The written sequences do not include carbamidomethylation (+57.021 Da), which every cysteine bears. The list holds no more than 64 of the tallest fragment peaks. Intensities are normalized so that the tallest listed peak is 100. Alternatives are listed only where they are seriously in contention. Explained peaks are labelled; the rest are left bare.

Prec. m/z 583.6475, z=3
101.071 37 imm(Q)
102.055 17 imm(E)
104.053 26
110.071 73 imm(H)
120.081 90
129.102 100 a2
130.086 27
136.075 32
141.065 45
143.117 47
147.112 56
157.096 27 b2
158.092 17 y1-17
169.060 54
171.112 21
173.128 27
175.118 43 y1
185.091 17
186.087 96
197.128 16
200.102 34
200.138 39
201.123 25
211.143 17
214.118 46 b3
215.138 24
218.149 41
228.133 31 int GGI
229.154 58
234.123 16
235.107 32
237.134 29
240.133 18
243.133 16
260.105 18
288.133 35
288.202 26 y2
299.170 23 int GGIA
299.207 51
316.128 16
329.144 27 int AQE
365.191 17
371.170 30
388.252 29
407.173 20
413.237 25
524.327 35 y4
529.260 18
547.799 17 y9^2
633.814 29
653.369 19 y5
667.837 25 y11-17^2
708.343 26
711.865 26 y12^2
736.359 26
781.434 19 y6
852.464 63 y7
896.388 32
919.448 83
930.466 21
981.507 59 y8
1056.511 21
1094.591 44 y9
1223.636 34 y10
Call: VGGIAQELEAQEHVLR
Confidence: high
Formula: C75H125N23O25
Theoretical neutral mass: 1747.9217 Da
Explained intensity: 37%
Bonds covered: 12 of 15
Source protein: Talin-2-like (LOC116304195, A0A6P8IU60)
Position in protein: 2521-2536
Peptide ends: one end was not made by the enzyme

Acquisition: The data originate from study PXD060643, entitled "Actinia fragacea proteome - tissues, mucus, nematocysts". Sample origin: Actinia fragacea. Recorded for this sample: extract: SDT buffer protein extract, trypsin digest. The proteins were cleaved with trypsin. Acquisition: HCD on Q Exactive HF.